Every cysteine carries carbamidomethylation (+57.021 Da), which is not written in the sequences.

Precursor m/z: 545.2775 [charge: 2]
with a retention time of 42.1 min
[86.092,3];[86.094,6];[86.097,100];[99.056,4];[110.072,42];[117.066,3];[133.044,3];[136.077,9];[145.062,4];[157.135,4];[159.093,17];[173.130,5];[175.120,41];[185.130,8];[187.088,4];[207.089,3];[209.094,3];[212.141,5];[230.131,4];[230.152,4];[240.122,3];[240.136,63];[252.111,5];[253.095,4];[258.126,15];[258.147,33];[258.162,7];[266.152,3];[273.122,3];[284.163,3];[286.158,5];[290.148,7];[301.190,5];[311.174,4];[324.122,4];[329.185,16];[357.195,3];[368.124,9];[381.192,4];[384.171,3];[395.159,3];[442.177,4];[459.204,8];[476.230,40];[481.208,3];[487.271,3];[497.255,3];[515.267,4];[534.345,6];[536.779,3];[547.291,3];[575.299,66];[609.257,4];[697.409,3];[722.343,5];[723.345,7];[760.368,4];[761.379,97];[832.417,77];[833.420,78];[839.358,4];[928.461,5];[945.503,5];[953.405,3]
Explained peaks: 175.120: y1 +R, 290.148: y2 +D, 476.230: y3 +W, 575.299: y4 +V, 761.379: y5 +W, 381.192: y5^2, 832.417: y6 +A, 945.503: y7 +I, 145.062: b2 +GS, 258.147: b3 +I, 329.185: b4 +A, 515.267: b5 +W, 273.122: y2-NH3, 459.204: y3-NH3, 240.136: b3-H2O, 311.174: b4-H2O, 497.255: b5-H2O, 117.066: a2, 230.152: a3, 301.190: a4, 487.271: a5, 157.135: internal IA-CO, 185.130: internal IA, 230.131: internal AW-CO, 258.126: internal AW, 258.162: internal WV-CO, 286.158: internal WV, 357.195: internal AWV, 86.097: immonium L/I, 159.093: immonium W, 833.420: y6+i
Assignment: GSIAWVWDR - almost certain
Modifications: none
Precursor error: +0.1 ppm
Neutral mass: 1088.540 Da
Residues the ladder does not order: G1-S2

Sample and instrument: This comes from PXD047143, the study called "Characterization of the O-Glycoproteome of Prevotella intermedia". Sample source (organism): Prevotella intermedia ATCC 25611 = DSM 20706. Sample conditions: strain: ATCC 25611. Protease used: trypsin. For these measurements the instrument was Orbitrap Fusion Lumos.